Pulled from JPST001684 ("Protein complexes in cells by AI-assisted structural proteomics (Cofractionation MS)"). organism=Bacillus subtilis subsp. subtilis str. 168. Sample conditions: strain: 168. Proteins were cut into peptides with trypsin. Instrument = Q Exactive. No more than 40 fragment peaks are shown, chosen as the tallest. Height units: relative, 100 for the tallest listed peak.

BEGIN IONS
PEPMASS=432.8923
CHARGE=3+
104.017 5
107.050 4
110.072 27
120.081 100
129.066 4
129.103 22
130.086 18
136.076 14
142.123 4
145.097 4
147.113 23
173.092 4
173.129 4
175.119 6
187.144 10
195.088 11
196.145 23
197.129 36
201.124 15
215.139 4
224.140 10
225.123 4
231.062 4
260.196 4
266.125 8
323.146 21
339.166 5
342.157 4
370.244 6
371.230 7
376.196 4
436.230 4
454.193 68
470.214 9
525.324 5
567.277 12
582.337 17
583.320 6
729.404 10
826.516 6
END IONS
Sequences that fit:
* [Gln->pyro-Glu]-QLDDIFGHQIK (confidence 0.99)
Modifications: cyclisation to pyroglutamate on the N-terminus; Molecular formula: C59H89N15O18; Calculated monoisotopic mass: 1295.6510 Da; Matched intensity: 61%; From protein: Alanine dehydrogenase (ald, Q08352); Protein positions: 204-214
Interpreted peaks:
- y1 +K, 147.113
- y2 +I, 260.196
- y5 +GHQ, 582.337
- y6 +F, 729.404
- b2 +[Gln->pyro-Glu]-QL, 225.123
- y1-H2O, 129.103
- y1-NH3, 130.086
- y3-H2O, 370.244
- y3-NH3, 371.230
- a2, 197.129
- int. GH, 195.088
- int. DD, 231.062
- int. HQ, 266.125
- int. GHQ, 323.146
- int. FGH, 342.157
- int. GHQI, 436.230
- int. FGHQ, 470.214
- H immonium, 110.072
- F immonium, 120.081